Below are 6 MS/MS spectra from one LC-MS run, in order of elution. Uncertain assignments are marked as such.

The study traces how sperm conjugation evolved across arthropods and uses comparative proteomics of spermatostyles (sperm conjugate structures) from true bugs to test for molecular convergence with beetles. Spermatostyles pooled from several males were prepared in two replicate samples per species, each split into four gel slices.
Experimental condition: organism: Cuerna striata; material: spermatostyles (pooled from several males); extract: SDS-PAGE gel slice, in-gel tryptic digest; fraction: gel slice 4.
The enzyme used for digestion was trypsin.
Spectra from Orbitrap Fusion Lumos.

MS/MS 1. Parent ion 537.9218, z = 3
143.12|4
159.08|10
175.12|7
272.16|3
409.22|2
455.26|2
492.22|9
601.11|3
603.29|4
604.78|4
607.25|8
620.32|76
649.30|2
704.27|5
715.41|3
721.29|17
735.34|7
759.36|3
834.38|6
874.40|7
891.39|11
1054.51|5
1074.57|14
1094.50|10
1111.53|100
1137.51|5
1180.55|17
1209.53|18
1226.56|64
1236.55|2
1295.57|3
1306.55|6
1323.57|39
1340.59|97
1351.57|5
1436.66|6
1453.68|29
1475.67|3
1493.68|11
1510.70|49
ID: TGLNN(+0.98)GYRDPNSFR (confidence 99%)
Formula: C68H102N22O24 | Explained intensity: 81% | Backbone bonds with an ion: 10 of 13 | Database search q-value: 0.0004
Ions assigned: y9 1111.53, y11 1340.59, y5 620.32, y10 1226.56, y13 1510.70, y11-NH3 1323.57, y12 1453.68, y10-NH3 1209.53, y13-NH3 1493.68, b2 159.08, y9-NH3 1094.50, internal N(+0.98)GYR 492.22, y1 175.12, y6 735.34, y12-NH3 1436.66, y8 1054.51, y5-NH3 603.29, y10-H2O++ 604.78, b3 272.16, y3 409.22

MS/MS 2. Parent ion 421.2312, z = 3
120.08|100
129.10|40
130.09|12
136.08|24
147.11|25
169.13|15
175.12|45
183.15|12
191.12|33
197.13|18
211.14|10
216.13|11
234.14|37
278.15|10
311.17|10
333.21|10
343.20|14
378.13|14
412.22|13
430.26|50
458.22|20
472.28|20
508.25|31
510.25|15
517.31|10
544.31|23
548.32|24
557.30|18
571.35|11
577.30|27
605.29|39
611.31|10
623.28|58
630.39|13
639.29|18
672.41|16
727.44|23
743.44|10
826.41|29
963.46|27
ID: KVN(+0.98)DFINPVSK (confidence 98%)
Formula: C57H92N14O18 | Explained intensity: 47% | Backbone bonds with an ion: 8 of 10 | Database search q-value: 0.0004
Ions assigned: F immonium 120.08, y4 430.26, y1-H2O 129.10, b5 605.29, y2 234.14, a5 577.30, y1 147.11, y5 544.31, b4 458.22, internal N(+0.98)DF 378.13, b3 343.20, y1-NH3 130.09, y2-H2O 216.13, internal NPV 311.17, b2-NH3 211.14, y3 333.21

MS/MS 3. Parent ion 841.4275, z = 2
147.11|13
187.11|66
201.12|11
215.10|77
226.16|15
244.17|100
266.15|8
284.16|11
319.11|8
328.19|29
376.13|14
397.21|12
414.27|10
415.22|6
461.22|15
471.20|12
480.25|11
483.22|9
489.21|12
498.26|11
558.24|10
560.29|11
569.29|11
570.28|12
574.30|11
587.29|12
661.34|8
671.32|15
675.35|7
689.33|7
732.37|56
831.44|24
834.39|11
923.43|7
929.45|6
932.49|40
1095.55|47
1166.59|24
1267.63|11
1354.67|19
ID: DVLSTAYTVGTC(+57.02)GIPK (confidence 75%)
Ions assigned: y2 244.17, b2 215.10, a2 187.11, y7 732.37, y10 1095.55, y9 932.49, b3 328.19, y8 831.44, y11 1166.59, y13 1354.67, y2-H2O 226.16, internal GTC(+57.02)G 376.13, y1 147.11, b4-H2O 397.21, b6-H2O 569.29, y5 574.30, y12 1267.63, internal LS 201.12, b5-H2O 498.26, y4 414.27, internal GTC(+57.02) 319.11, y6 675.35, b4 415.22

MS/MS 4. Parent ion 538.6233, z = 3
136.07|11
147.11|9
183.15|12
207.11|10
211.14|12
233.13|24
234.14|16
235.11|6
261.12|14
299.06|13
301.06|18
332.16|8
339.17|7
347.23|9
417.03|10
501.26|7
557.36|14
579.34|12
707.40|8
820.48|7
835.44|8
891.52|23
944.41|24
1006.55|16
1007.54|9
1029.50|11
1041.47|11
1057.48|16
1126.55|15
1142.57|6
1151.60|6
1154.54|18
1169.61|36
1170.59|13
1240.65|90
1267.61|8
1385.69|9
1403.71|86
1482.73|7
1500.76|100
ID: no peptide assigned

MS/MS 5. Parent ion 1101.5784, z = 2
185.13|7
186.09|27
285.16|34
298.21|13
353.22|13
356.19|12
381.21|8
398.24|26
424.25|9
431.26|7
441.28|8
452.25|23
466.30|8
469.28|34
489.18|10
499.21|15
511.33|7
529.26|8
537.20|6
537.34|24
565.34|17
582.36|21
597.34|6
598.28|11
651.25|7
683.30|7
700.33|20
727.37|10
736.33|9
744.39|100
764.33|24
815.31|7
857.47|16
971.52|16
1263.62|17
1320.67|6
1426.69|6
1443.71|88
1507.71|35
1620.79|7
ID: ANVLALLPM(+15.99)YENLPSENAVK (confidence 75%)
Ions assigned: y7 744.39, y13-CH4SO 1443.71, y13 1507.71, b5 469.28, b3 285.16, b2 186.09, b4 398.24, internal PM(+15.99)YENL 764.33, b5-NH3 452.25, b6 582.36, b6-NH3 565.34, y11 1263.62, y9 971.52, y8 857.47, internal PSENA 499.21, internal LAL 298.21, internal PSENAV 598.28, y7-NH3 727.37, a5 441.28, b4-NH3 381.21, y14 1620.79, internal PM(+15.99)YEN 651.25, internal LA 185.13, y4 431.26, internal PM(+15.99)YE 537.20

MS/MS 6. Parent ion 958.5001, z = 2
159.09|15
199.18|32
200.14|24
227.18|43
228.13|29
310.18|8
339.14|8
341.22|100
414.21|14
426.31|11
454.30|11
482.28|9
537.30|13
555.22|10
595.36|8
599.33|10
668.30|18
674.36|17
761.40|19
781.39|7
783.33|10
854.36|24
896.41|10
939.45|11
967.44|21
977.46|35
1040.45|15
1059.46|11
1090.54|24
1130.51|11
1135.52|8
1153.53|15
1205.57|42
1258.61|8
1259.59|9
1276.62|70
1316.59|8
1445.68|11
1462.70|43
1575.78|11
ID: unknown